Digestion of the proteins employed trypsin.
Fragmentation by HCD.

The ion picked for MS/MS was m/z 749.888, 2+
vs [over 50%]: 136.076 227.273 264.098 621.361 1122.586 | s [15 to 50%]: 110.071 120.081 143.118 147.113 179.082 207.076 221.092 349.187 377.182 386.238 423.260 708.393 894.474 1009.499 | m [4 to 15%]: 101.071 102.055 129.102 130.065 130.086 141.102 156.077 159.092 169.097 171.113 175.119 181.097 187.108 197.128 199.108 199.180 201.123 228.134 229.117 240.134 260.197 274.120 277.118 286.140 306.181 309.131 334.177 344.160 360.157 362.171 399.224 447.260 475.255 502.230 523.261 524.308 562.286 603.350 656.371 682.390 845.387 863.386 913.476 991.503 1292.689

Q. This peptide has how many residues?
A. Number of residues: 12.

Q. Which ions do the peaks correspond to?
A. y1 at 147.113; y2 at 260.197; y3 at 423.260; y4 at 524.308; y5 at 621.361; y6 at 708.393; y7 at 894.474; y8 at 1009.499; y9 at 1122.586; y11 at 1292.689; b1 at 207.076; b2 at 264.098; b3 at 377.182; y1-H2O at 129.102; y1-NH3 at 130.086; y5-H2O at 603.350; a1 at 179.082; a3 at 349.187; int GI-CO at 143.118; int GI at 171.113; int PT-H2O at 181.097; int PT at 199.108; int LD-CO at 201.123; int LD at 229.117; int WS at 274.120; int SPT at 286.140; int PTY-H2O at 344.160; int PTY at 362.171; int GILD at 399.224; int PTYL at 475.255; int LDWS at 502.230; imm Y at 136.076; imm W at 159.092

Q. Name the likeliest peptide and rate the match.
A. {"[Carbamyl]-YGILDWSPTYLK": "85%"}

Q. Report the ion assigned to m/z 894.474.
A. The peak at m/z 894.474 belongs to y7, i.e. the last 7 residues (WSPTYLK), charge 1+.

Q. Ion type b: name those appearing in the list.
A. b1, b2 and b3.

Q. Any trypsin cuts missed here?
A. None.

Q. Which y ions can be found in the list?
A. y1, y2, y3, y4, y5, y6, y7, y8, y9 and y11.